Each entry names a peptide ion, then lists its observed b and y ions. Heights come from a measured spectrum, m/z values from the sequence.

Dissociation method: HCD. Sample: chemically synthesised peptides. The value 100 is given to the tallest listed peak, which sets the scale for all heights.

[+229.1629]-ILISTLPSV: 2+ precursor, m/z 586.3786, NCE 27
205.118	5	y2
302.171	100	y3
343.254	2	b1
415.255	2	y4
456.338	3	b2
569.422	5	b3
656.454	3	b4
757.502	25	b5
870.586	68	b6

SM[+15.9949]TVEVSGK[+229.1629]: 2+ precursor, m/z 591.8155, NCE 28
235.075	26	b2
336.122	24	b3
376.276	11	y1
433.297	34	y2
435.191	13	b4
520.329	100	y3
564.233	20	b5
619.398	52	y4
663.302	12	b6
748.440	75	y5
750.334	5	b7
847.509	18	y6
948.556	21	y7

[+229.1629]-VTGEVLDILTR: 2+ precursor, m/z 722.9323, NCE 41
175.119	48	y1
276.167	10	y2
329.239	35	b1
389.251	9	y3
430.286	12	b2
487.308	7	b3
502.335	100	y4
616.350	48	b4
617.362	19	y5
715.419	37	b5
730.446	4	y6
828.503	9	b6
829.514	13	y7
943.530	70	b7
958.557	2	y8
1015.578	8	y9
1056.614	8	b8
1116.626	20	y10
1169.698	2	b9

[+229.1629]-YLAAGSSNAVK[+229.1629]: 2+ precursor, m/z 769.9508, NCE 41
376.276	77	y1
393.234	100	b1
475.344	24	y2
506.318	65	b2
546.381	18	y3
577.355	55	b3
648.392	30	b4
660.424	11	y4
705.413	17	b5
747.456	12	y5
792.445	13	b6
834.488	9	y6
879.477	9	b7
891.510	20	y7
962.547	17	y8
993.520	22	b8
1033.584	16	y9
1064.557	15	b9
1146.668	9	y10
1163.626	6	b10

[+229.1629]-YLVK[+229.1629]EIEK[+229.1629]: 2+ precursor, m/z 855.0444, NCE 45
376.276	39	y1
393.234	100	b1
481.826	2	b4²⁺
505.318	23	y2
506.318	88	b2
546.347	4	b5²⁺
552.855	2	y5²⁺
602.389	2	y6²⁺
602.889	1	b6²⁺
605.386	42	b3
618.402	16	y3
658.931	1	y7²⁺
747.445	16	y4
962.644	20	b4
1091.687	23	b5
1104.703	9	y5
1203.771	5	y6
1204.771	5	b6
1316.855	5	y7
1333.813	3	b7

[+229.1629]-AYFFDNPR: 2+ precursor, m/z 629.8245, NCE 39
175.119	40	y1
272.172	42	y2
301.207	49	b1
386.215	100	y3
464.271	35	b2
501.242	4	y4
611.339	29	b3
648.310	5	y5
758.407	9	b4
795.378	6	y6
873.434	40	b5
958.442	9	y7
987.477	9	b6

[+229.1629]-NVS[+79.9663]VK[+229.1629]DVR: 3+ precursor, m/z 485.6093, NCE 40
175.119	19	y1
274.187	100	y2
344.213	7	b1
423.274	1	y5²⁺
443.282	3	b2

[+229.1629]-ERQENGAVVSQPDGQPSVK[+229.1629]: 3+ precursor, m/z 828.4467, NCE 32
330.218	16	y4²⁺
376.276	18	y1
386.711	3	b4²⁺
475.344	6	y2
507.762	12	b7²⁺
528.798	25	y8²⁺
557.296	30	b8²⁺
562.376	8	y3
592.827	4	y9²⁺
606.830	33	b9²⁺
636.343	2	y10²⁺
650.346	24	b10²⁺
659.429	100	y4
714.376	57	b11²⁺
762.902	3	b12²⁺
787.488	2	y5
820.416	28	b13²⁺
844.509	20	y6
848.926	8	b14²⁺
912.956	37	b15²⁺
943.479	1	b6
959.536	6	y7
1014.517	4	b7
1056.589	41	y8
1113.585	5	b8
1212.653	7	b9
1271.679	4	y10
1299.685	3	b10
1370.748	2	y11
1427.744	8	b11

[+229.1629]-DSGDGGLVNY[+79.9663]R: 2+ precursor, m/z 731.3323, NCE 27
175.119	12	y1
345.197	35	b1
418.149	4	y2
432.229	7	b2
489.251	3	b3
532.192	5	y3
604.278	100	b4
631.260	5	y4
661.299	4	b5
744.344	2	y5
801.365	3	y6
831.405	9	b7
858.387	63	y7
930.473	9	b8
1030.435	3	y9
1044.516	3	b9
1117.467	10	y10
1287.546	3	b10

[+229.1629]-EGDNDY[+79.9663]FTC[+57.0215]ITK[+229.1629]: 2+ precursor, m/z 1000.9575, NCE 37
359.213	50	b1
376.276	78	y1
416.234	14	b2
477.323	75	y2
531.261	100	b3
590.407	25	y3
645.304	20	b4
750.438	26	y4
760.331	83	b5
851.486	29	y5
998.554	17	y6
1003.361	19	b6
1150.429	7	b7
1241.584	14	y7
1251.477	4	b8
1411.507	8	b9
1470.654	10	y9
1642.702	5	y11

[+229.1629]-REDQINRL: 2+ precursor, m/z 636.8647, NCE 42
132.102	3	y1
288.203	9	y2
379.703	23	b4²⁺
386.271	30	b1
402.246	11	y3
436.245	6	b5²⁺
493.267	24	b6²⁺
515.314	17	b2
571.317	40	b7²⁺
630.341	100	b3
643.389	85	y5
758.399	31	b4
871.484	11	b5
887.458	19	y7
985.526	30	b6

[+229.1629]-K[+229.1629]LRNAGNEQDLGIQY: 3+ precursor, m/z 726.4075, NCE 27
182.081	12	y1
310.140	34	y2
423.224	2	y3
593.329	1	y5
606.883	3	b7²⁺
671.404	6	b8²⁺
735.433	7	b9²⁺
792.947	40	b10²⁺
849.489	21	b11²⁺
877.999	100	b12²⁺
934.541	57	b13²⁺
998.571	8	b14²⁺

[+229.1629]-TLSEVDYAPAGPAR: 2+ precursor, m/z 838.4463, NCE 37
175.119	26	y1
331.218	41	b1
343.209	6	y3
400.230	8	y4
444.302	20	b2
471.267	2	y5
531.334	13	b3
568.320	26	y6
639.357	14	y7
660.377	34	b4
759.445	11	b5
802.421	100	y8
874.472	68	b6
917.448	16	y9
1016.516	17	y10
1037.535	23	b7
1108.572	27	b8
1145.559	10	y11
1232.591	22	y12
1276.662	3	b10
1333.684	6	b11
1345.675	17	y13